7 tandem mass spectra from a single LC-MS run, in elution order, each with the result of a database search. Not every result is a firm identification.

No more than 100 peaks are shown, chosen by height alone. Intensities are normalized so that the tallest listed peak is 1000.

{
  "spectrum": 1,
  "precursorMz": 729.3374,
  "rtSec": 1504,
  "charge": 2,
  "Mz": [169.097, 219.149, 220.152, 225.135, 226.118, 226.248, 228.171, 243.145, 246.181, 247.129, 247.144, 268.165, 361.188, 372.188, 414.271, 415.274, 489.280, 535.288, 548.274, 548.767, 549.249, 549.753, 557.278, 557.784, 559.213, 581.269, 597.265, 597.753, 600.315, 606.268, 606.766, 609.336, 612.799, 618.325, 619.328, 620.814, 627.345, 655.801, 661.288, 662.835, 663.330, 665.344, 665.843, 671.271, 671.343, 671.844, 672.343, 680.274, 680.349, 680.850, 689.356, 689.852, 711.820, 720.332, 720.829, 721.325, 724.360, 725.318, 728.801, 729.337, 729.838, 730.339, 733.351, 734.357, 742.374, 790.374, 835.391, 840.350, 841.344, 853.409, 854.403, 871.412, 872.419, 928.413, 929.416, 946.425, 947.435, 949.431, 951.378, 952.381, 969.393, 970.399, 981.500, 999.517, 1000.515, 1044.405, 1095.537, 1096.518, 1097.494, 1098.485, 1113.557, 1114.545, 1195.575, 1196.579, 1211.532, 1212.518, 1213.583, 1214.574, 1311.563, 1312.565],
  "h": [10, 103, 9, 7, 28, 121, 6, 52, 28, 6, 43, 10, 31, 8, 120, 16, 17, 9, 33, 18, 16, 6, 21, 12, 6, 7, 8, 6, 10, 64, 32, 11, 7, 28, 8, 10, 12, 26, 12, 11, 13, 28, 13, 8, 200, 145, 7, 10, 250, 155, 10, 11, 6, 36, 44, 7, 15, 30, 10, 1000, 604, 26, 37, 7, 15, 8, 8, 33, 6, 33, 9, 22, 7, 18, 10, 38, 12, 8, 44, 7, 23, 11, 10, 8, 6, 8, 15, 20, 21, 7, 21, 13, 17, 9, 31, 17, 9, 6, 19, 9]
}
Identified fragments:
- 246.181: y2
- 414.271: y4
- 581.269: y5
- 725.318: y7
- 840.350: y8
- 969.393: y9
- 1097.494: y10
- 549.249: y10²⁺
- 1211.532: y11
- 606.268: y11²⁺
- 655.801: y12²⁺
- 247.144: b2
- 361.188: b3
- 489.280: b4
- 618.325: b5
- 733.351: b6
- 790.374: b7
- 1044.405: b9
- 1311.563: b12
- 228.171: y2-H2O
- 627.345: y7-H3PO4
- 742.374: y8-H3PO4
- 871.412: y9-H3PO4
- 951.378: y9-H2O
- 999.517: y10-H3PO4
- 1113.557: y11-H3PO4
- 557.278: y11-H3PO4²⁺
- 597.265: y11-H2O²⁺
- 600.315: b5-H2O
- 946.425: b9-H3PO4
- 1213.583: b12-H3PO4
- 219.149: a2
- 680.349: precursor-H3PO4²⁺
- 720.332: precursor-H2O²⁺
- 720.829: precursor-NH3²⁺
- 729.337: precursor²⁺
- 169.097: internal PA
- 243.145: internal NK
- 268.165: internal PAV
- 372.188: internal NKE
- 220.152: a2 isotope
- 415.274: y4 isotope
- 549.753: y10²⁺ isotope
- 557.784: y11-H3PO4²⁺ isotope
- 606.766: y11²⁺ isotope
- 619.328: b5 isotope
- 680.850: precursor-H3PO4²⁺ isotope
- 721.325: precursor-NH3²⁺ isotope
- 729.838: precursor²⁺ isotope
- 730.339: precursor²⁺ 2nd isotope
- 734.357: b6 isotope
- 872.419: y9-H3PO4 isotope
- 947.435: b9-H3PO4 isotope
- 952.381: y9-H2O isotope
- 970.399: y9 isotope
- 1000.515: y10-H3PO4 isotope
- 1312.565: b12 isotope
Peptide call: FVNKEDGSS(ph)PAVK
Estimated confidence: 95%
Other candidates: n/a
Modified residues: phosphorylation on S9
Molecular formula: C60H97N16O24P
Share of listed intensity explained: 77%
Bond coverage: 11 of 12

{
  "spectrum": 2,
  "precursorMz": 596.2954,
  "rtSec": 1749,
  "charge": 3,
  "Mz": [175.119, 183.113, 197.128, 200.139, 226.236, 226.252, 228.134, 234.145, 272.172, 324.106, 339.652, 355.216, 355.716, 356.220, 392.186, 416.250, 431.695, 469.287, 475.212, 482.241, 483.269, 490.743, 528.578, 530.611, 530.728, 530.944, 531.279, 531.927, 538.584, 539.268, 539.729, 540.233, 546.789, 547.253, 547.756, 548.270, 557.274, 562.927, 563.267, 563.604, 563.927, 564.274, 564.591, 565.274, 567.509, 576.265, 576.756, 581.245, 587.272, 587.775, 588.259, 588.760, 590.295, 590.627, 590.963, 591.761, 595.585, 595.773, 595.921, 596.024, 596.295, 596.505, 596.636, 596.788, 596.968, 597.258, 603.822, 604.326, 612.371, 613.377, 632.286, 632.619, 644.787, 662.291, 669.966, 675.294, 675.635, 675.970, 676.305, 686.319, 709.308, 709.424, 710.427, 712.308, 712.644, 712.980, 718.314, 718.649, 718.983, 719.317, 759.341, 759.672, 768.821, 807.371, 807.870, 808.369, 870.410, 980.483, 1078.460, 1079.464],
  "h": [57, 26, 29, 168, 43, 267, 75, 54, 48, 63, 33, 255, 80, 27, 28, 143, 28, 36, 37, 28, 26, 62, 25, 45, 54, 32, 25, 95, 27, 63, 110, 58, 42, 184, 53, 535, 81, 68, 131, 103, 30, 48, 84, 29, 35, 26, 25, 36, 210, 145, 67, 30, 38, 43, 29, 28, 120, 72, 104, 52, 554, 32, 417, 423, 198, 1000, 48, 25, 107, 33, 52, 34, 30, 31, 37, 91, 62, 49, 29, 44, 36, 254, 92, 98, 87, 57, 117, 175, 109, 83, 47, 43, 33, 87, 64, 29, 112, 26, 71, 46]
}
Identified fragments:
- 416.250: y4
- 612.371: y6
- 709.424: y7
- 355.216: y7²⁺
- 603.822: y12²⁺
- 581.245: b4
- 339.652: b5²⁺
- 431.695: b7²⁺
- 475.212: b8²⁺
- 1078.460: b9
- 539.729: b9²⁺
- 588.259: b10²⁺
- 686.319: b12²⁺
- 483.269: b4-H3PO4
- 980.483: b9-H3PO4
- 490.743: b9-H3PO4²⁺
- 530.728: b9-H2O²⁺
- 539.268: b10-H3PO4²⁺
- 590.295: precursor-H2O³⁺
- 596.295: precursor³⁺
- 355.716: y7²⁺ isotope
- 356.220: y7²⁺ 2nd isotope
- 540.233: b9²⁺ isotope
- 588.760: b10²⁺ isotope
- 590.627: precursor-H2O³⁺ isotope
- 590.963: precursor-H2O³⁺ 2nd isotope
- 604.326: y12²⁺ isotope
- 613.377: y6 isotope
- 710.427: y7 isotope
- 1079.464: b9 isotope
Peptide call: KRS(ph)EPPSSEPPVPATK
Estimated confidence: 99%
Other candidates: n/a
Modified residues: phosphorylation on S3
Molecular formula: C74H124N21O28P
Share of listed intensity explained: 26%
Bond coverage: 7 of 15

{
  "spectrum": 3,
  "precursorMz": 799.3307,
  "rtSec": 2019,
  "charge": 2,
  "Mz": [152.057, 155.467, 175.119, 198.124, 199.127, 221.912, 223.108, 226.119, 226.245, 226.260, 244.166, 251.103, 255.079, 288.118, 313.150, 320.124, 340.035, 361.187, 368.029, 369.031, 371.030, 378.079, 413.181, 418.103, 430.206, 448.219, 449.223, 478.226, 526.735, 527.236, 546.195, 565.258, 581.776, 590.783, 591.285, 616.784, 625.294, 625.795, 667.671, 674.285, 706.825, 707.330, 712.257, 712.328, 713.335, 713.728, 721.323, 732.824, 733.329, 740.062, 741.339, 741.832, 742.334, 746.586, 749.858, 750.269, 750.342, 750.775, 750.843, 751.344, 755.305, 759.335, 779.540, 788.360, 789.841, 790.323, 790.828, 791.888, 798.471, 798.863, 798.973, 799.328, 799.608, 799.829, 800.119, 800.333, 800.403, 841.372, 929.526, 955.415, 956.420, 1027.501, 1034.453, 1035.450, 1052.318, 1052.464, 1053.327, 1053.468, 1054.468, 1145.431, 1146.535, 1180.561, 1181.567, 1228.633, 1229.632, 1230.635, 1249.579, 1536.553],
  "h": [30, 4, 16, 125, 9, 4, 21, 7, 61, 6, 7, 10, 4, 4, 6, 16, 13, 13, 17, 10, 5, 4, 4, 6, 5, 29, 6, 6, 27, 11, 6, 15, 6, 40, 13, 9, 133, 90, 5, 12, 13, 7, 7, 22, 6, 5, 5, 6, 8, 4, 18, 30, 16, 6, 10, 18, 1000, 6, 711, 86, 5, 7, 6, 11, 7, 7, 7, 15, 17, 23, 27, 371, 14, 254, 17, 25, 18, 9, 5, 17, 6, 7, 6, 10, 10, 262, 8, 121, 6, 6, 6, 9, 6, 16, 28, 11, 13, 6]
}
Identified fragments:
- 175.119: y1
- 478.226: y4
- 565.258: y5
- 712.328: y6
- 841.372: y7
- 955.415: y8
- 1052.464: y9
- 526.735: y9²⁺
- 1180.561: y10
- 590.783: y10²⁺
- 674.285: y11²⁺
- 251.103: b2
- 418.103: b3
- 546.195: b4
- 1034.453: y9-H2O
- 1035.450: y9-NH3
- 581.776: y10-H2O²⁺
- 1249.579: y11-H3PO4
- 625.294: y11-H3PO4²⁺
- 706.825: y12-H3PO4²⁺
- 320.124: b3-H3PO4
- 448.219: b4-H3PO4
- 788.360: b7-H3PO4
- 223.108: a2
- 750.342: precursor-H3PO4²⁺
- 790.323: precursor-H2O²⁺
- 799.328: precursor²⁺
- 449.223: b4-H3PO4 isotope
- 527.236: y9²⁺ isotope
- 591.285: y10²⁺ isotope
- 625.795: y11-H3PO4²⁺ isotope
- 707.330: y12-H3PO4²⁺ isotope
- 713.335: y6 isotope
- 750.843: precursor-H3PO4²⁺ isotope
- 751.344: precursor-H3PO4²⁺ 2nd isotope
- 790.828: precursor-H2O²⁺ isotope
- 799.829: precursor²⁺ isotope
- 800.333: precursor²⁺ 2nd isotope
- 956.420: y8 isotope
- 1053.468: y9 isotope
- 1054.468: y9 2nd isotope
- 1181.567: y10 isotope
Peptide call: SYS(ph)KPNEFSSSER
Estimated confidence: 99%
Other candidates: n/a
Modified residues: phosphorylation on S3
Molecular formula: C64H97N18O28P
Share of listed intensity explained: 82%
Bond coverage: 9 of 12

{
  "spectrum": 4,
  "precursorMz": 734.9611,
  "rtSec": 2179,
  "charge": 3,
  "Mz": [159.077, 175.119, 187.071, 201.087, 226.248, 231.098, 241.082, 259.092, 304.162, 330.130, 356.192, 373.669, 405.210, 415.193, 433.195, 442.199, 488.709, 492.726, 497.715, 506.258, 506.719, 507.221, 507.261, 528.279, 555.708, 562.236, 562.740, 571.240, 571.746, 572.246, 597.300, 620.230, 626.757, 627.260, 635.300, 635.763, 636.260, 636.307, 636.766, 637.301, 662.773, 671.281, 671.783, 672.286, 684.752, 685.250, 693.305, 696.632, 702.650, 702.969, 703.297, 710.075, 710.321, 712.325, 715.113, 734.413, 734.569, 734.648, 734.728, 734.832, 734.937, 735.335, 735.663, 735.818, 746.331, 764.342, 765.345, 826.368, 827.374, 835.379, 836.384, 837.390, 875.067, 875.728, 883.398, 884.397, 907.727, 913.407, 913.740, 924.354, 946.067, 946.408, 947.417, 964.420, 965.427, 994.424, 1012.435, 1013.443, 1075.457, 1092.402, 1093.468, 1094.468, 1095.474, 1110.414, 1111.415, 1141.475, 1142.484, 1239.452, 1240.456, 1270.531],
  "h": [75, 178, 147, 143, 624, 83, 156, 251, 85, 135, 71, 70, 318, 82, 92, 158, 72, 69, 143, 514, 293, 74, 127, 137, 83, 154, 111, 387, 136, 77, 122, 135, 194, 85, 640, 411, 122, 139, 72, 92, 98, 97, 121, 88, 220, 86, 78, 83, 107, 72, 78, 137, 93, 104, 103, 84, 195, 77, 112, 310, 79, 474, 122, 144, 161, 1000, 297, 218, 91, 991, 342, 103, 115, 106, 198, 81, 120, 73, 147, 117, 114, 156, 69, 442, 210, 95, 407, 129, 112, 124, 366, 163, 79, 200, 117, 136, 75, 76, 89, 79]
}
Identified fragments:
- 175.119: y1
- 304.162: y2
- 405.210: y3
- 506.258: y4
- 635.300: y5
- 764.342: y6
- 835.379: y7
- 964.420: y8
- 1093.468: y9
- 415.193: b3
- 528.279: b4
- 924.354: b8
- 1110.414: b10
- 555.708: b10²⁺
- 1239.452: b11
- 620.230: b11²⁺
- 684.752: b12²⁺
- 746.331: y6-H2O
- 373.669: y6-H2O²⁺
- 1075.457: y9-H2O
- 597.300: b5-H3PO4
- 826.368: b8-H3PO4
- 883.398: b9-H3PO4
- 442.199: b9-H3PO4²⁺
- 1012.435: b10-H3PO4
- 1092.402: b10-H2O
- 506.719: b10-H3PO4²⁺
- 1141.475: b11-H3PO4
- 571.240: b11-H3PO4²⁺
- 635.763: b12-H3PO4²⁺
- 671.281: b13-H3PO4²⁺
- 159.077: internal GE-CO
- 187.071: internal GE
- 201.087: internal EA
- 231.098: internal ET
- 241.082: internal EE-H2O
- 259.092: internal EE
- 330.130: internal EEA
- 507.221: b10-H3PO4²⁺ isotope
- 507.261: y4 isotope
- 571.746: b11-H3PO4²⁺ isotope
- 572.246: b11-H3PO4²⁺ 2nd isotope
- 636.260: b12-H3PO4²⁺ isotope
- 636.307: y5 isotope
- 636.766: b12-H3PO4²⁺ 2nd isotope
- 671.783: b13-H3PO4²⁺ isotope
- 672.286: b13-H3PO4²⁺ 2nd isotope
- 685.250: b12²⁺ isotope
- 765.345: y6 isotope
- 827.374: b8-H3PO4 isotope
- 836.384: y7 isotope
- 837.390: y7 2nd isotope
- 884.397: b9-H3PO4 isotope
- 965.427: y8 isotope
- 1013.443: b10-H3PO4 isotope
- 1094.468: y9 isotope
- 1095.474: y9 2nd isotope
- 1111.415: b10 isotope
- 1142.484: b11-H3PO4 isotope
- 1240.456: b11 isotope
Peptide call: EREIS(ph)GGDGEEEAEETTER
Estimated confidence: 95%
Other candidates: n/a
Modified residues: phosphorylation on S5
Molecular formula: C82H132N25O44P
Share of listed intensity explained: 70%
Bond coverage: 12 of 18

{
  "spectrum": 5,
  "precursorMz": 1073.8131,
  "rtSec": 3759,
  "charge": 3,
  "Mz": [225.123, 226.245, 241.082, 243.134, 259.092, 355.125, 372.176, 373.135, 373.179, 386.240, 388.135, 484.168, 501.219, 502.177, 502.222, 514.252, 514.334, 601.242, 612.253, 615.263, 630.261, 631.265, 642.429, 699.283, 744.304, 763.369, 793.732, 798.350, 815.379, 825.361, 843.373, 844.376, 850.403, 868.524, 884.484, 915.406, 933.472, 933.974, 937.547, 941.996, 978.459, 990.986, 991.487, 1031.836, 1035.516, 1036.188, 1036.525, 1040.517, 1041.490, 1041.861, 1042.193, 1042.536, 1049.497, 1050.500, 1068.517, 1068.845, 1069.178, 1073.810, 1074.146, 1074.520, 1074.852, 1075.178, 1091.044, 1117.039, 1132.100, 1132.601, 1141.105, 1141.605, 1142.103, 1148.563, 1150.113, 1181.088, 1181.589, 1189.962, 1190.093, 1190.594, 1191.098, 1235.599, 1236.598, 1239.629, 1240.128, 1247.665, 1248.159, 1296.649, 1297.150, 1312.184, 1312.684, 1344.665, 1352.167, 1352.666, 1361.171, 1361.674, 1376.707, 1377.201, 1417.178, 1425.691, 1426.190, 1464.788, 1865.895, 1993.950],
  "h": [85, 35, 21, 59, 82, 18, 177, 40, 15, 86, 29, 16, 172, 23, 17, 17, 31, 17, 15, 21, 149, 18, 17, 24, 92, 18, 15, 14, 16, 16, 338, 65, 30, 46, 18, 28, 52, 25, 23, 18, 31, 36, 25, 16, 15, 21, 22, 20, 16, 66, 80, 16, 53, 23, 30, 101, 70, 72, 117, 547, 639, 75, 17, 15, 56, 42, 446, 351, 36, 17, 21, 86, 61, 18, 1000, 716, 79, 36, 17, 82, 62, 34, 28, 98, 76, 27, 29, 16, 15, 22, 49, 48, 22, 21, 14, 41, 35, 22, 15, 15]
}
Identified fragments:
- 763.369: y7
- 850.403: y8
- 978.459: y9
- 1049.497: y10
- 1148.563: y11
- 1235.599: y12
- 1073.810: precursor³⁺
- 1050.500: y10 isotope
- 1074.146: precursor³⁺ isotope
- 1236.598: y12 isotope
Peptide call: WS(ph)PTKPSPQSANQSMNYSVAQSGQSQTSR
Estimated confidence: 75%
Other candidates: WSPTKPS(ph)PQSANQSMNYSVAQSGQSQTSR 5%; WSPT(ph)KPSPQSANQSMNYSVAQSGQSQTSR 5%; anything else 15%

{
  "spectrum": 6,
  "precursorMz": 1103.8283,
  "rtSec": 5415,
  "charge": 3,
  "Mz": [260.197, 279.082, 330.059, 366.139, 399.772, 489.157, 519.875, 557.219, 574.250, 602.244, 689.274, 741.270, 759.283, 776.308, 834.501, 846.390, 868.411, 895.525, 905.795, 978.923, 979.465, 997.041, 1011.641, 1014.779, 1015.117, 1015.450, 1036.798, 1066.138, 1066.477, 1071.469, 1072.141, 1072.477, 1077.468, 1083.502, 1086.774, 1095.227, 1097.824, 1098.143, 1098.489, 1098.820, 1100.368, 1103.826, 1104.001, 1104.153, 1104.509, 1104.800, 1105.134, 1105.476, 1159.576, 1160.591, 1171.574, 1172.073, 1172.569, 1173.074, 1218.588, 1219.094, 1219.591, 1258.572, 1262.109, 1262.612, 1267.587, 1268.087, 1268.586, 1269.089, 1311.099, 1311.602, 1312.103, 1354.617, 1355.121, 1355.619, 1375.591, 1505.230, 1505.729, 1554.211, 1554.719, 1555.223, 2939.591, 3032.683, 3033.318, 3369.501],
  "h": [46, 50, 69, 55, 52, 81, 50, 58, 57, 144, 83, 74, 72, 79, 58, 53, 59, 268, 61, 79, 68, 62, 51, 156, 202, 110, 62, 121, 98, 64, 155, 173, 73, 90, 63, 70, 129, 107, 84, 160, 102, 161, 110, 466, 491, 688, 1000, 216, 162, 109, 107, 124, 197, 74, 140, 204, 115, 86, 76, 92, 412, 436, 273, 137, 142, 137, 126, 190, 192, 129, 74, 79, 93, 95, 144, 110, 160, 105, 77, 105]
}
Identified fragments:
- 895.525: y9
- 1159.576: y11
- 1267.587: y24²⁺
- 1311.099: y25²⁺
- 1354.617: y26²⁺
- 1554.211: y30²⁺
- 489.157: b5
- 602.244: b6
- 689.274: b7
- 776.308: b8
- 1218.588: y24-H3PO4²⁺
- 1258.572: y24-H2O²⁺
- 1262.109: y25-H3PO4²⁺
- 759.283: b8-NH3
- 574.250: a6
- 1097.824: precursor-H2O³⁺
- 1098.143: precursor-NH3³⁺
- 1103.826: precursor³⁺
- 1104.153: precursor³⁺ isotope
- 1219.094: y24-H3PO4²⁺ isotope
- 1219.591: y24-H3PO4²⁺ 2nd isotope
- 1262.612: y25-H3PO4²⁺ isotope
- 1268.087: y24²⁺ isotope
- 1268.586: y24²⁺ 2nd isotope
- 1269.089: y24²⁺ 3rd isotope
- 1311.602: y25²⁺ isotope
- 1312.103: y25²⁺ 2nd isotope
- 1355.121: y26²⁺ isotope
- 1355.619: y26²⁺ 2nd isotope
- 1554.719: y30²⁺ isotope
- 1555.223: y30²⁺ 2nd isotope
Peptide call: DSDGNLSSPGSQGNEEFGTRDPS(ph)PPPLSSLGK
Estimated confidence: 80%
Other candidates: anything else 20%

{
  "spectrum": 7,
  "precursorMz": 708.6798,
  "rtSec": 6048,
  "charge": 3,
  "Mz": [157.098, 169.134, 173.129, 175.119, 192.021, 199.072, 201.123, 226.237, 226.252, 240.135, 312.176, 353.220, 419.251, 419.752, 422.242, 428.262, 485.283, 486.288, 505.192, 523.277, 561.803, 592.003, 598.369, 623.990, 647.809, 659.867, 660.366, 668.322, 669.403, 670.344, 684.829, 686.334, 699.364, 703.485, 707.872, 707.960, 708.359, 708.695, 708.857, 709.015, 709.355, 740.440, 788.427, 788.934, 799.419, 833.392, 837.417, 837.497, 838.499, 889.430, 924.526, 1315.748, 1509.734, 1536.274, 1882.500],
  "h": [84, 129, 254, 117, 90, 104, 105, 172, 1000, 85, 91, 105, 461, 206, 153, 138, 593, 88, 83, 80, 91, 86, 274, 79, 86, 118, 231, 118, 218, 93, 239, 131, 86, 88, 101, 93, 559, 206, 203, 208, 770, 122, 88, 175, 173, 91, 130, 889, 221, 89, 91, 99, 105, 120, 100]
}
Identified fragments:
- 175.119: y1
- 428.262: y4
- 485.283: y5
- 598.369: y6
- 669.403: y7
- 740.440: y8
- 837.497: y9
- 419.251: y9²⁺
- 924.526: y10
- 201.123: b2
- 561.803: y12-H2O²⁺
- 686.334: b7-H3PO4
- 799.419: b8-H3PO4
- 173.129: a2
- 157.098: internal VG
- 240.135: internal PAA
- 353.220: internal PAAL
- 419.752: y9²⁺ isotope
- 486.288: y5 isotope
- 838.499: y9 isotope
Peptide call: SLSES(ph)SIISESSPAALGPVGR
Estimated confidence: 30%
Other candidates: SLSESS(ph)IISESSPAALGPVGR 25%; SLS(ph)ESSIISESSPAALGPVGR 25%; SLSESSIISES(ph)SPAALGPVGR 5%

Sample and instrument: organism=Arabidopsis thaliana. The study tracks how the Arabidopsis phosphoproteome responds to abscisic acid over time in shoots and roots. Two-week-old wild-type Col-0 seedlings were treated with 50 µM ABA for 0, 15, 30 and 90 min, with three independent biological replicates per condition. The sample: strain: Col-0; genotype: wild type; material: root; treatment: abscisic acid (ABA); dose: 50 µM; time: 0 min; extract: phosphopeptide enrichment (HAMMOC). Peptides were generated by digestion with trypsin. Spectra from Q Exactive, fragmentation method HCD.